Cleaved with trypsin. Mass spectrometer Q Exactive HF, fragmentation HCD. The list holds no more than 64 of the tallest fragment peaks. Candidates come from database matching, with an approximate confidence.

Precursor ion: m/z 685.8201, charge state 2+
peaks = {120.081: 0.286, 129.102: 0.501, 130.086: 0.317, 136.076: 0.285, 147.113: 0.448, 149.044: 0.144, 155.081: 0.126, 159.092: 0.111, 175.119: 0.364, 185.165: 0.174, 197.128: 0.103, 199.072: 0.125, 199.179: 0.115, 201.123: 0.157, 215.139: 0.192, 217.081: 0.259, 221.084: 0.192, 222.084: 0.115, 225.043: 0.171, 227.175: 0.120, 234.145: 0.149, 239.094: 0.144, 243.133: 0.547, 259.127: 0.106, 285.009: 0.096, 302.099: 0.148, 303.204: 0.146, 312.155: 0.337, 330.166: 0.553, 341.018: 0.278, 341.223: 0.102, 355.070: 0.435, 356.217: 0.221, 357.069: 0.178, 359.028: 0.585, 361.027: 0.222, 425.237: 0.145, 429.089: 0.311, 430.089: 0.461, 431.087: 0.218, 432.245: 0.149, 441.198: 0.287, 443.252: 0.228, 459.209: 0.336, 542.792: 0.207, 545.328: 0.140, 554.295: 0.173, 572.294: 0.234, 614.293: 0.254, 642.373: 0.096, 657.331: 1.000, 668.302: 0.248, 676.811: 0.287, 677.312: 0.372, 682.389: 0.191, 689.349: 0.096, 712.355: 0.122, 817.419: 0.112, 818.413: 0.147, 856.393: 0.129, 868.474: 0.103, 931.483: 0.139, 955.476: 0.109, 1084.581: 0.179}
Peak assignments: 129.102 -> y1-18 | 130.086 -> y1-17 | 147.113 -> y1 | 159.092 -> immonium W | 303.204 -> y3 | 432.245 -> y4 | 545.328 -> y5 | 676.811 -> parent-18^2 | 677.312 -> parent-17^2 | 682.389 -> y6 | 868.474 -> y7
Possible sequences:
1) QDDGSWHIEGVK (confidence 99%)
Modifications: none | Backbone bonds with an ion: 6 of 11 | Order not shown by the fragments: Q1-S5, G10-V11